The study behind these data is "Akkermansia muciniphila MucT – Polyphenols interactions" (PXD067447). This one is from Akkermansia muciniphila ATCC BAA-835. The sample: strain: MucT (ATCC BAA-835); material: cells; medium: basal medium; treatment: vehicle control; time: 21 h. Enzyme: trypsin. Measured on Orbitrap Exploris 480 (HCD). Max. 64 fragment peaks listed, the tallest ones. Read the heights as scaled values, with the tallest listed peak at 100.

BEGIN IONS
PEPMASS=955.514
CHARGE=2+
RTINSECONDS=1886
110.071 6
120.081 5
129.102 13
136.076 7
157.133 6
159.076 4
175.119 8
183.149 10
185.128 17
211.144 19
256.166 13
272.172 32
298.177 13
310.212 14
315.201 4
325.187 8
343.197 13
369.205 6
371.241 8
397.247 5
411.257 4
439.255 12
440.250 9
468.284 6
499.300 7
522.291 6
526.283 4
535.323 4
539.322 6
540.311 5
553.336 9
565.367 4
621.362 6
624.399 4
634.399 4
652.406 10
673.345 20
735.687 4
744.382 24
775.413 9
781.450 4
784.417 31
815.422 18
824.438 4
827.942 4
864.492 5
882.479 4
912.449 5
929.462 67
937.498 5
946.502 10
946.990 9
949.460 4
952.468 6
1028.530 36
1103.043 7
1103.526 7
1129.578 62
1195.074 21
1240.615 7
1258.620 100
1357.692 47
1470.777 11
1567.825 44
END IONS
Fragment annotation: 157.13 a2 | 159.08 int. AS | 175.12 y1 | 183.15 int. PL-28 | 185.13 b2 | 211.14 int. PL | 256.17 b3 | 272.17 y2 | 298.18 int. SPL | 310.21 int. PLV | 315.20 a4 | 325.19 b4-18 | 343.20 b4 | 371.24 y3 | 397.25 int. SPLV | 439.26 int. PLVE | 440.25 b5 | 499.30 y4 | 535.32 b6-18 | 553.34 b6 | 652.41 b7 | 673.35 y5 | 744.38 y6 | 775.41 y14-18^2 | 781.45 b8 | 784.42 y14^2 | 815.42 y7 | 929.46 y8 | 946.50 parent-18^2 | 946.99 parent-17^2 | 1028.53 y9 | 1129.58 y10 | 1240.62 y11-18 | 1258.62 y11 | 1357.69 y12 | 1470.78 y13 | 1567.83 y14
Peptide call: LAASPLVETVNAAC[Propionamide]QVPR [very likely, 90%]
Molecular formula: C82H140N24O26S; Monoisotopic mass: 1909.0091 Da; Bonds covered: 16 of 17; Protein match: FtsX-like permease family protein (Amuc_0334, B2UMW7); Location: 88-105; Neutral mass: 1909.013 Da; Order not shown by the fragments: L1-A2